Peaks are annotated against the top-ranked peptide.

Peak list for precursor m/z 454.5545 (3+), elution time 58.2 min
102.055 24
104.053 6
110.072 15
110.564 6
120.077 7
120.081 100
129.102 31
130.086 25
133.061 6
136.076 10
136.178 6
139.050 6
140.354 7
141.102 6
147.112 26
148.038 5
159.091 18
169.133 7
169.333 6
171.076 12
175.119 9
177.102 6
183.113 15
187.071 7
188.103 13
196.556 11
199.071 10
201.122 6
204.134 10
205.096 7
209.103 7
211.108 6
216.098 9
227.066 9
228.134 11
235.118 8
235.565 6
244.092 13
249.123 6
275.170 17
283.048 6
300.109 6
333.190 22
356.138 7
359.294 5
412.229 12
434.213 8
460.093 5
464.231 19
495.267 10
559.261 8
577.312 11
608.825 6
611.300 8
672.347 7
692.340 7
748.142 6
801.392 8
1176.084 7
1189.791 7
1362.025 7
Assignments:
120.081 → imm F
129.102 → y1-H2O
147.112 → y1
130.086 → y1-NH3
102.055 → imm E
275.170 → y3
110.072 → imm H
412.229 → y4
228.134 → b2
495.267 → y5-CH4SO
204.134 → y2
559.261 → y5
801.392 → y7
356.138 → internal M(ox)HA
672.347 → y6
211.108 → b2-NH3
104.053 → imm M
Peptide matches:
  INEGFELM(ox)HAGK [almost certain]
Modified residues: oxidation on M8
Chemical formula: C59H92N16O19S
Calculated mass: 1360.6445 Da
Precursor mass error: -2.1 ppm
Explained intensity: 46%
Bond coverage: 8 of 11
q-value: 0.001
Observed mass: 1360.642 Da
Order not fixed by the main ion series: I1-N2, E3-F5

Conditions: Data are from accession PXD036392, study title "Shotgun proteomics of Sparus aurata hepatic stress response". The biological source of the sample is Sparus aurata. Sample details: material: liver; trial: overcrowding; time: 54 days. The digesting enzyme was trypsin. Instrument for these spectra: Q Exactive.